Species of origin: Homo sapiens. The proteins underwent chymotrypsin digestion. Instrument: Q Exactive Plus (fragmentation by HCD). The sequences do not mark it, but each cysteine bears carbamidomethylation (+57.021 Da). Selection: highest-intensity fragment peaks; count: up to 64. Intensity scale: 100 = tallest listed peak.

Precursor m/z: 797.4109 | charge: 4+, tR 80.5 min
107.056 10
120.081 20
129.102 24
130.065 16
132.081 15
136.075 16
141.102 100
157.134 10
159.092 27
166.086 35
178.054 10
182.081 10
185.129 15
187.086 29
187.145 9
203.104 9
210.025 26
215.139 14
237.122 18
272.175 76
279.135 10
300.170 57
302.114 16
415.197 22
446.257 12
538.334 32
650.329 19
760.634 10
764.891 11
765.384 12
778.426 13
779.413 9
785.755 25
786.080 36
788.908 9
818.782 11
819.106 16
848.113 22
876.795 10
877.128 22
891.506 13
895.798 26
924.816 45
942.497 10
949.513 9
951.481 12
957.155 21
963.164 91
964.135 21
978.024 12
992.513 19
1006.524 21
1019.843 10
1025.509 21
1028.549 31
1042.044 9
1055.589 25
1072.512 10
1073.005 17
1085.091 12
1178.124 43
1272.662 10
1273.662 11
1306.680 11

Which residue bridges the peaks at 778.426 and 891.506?
The match is leucine or isoleucine (L/I): gap 113.080, residue mass 113.084.

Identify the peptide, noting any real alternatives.
LWDSGSSVGEITGHNKVINSVDIKQSRPY (confidence 99%)

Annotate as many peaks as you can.
y27+++ = 963.164; a2 = 272.175; b2 = 300.170; y26+++ = 924.816; y21++ = 1178.124; y18++ = 1028.549; Imm-W = 159.092; y25+++ = 895.798; y21+++ = 785.755; y24+++ M+1 = 877.128; b3 = 415.197; y8 = 1006.524; y5 = 650.329; WD internal = 302.114; Imm-Y = 136.075; IT internal = 215.139; y7 = 891.506; y6 = 778.426; y7++ = 446.257; y17++ = 978.024; y19++ = 1085.091; y11 = 1306.680; y22+++ = 818.782; y24+++ = 876.795; y2 = 279.135; y1 = 182.081; IT-CO internal = 187.145; y16++ = 949.513

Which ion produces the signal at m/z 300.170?
Ion b2 is the peak at m/z 300.170: the first 2 residues (LW), charge 1+.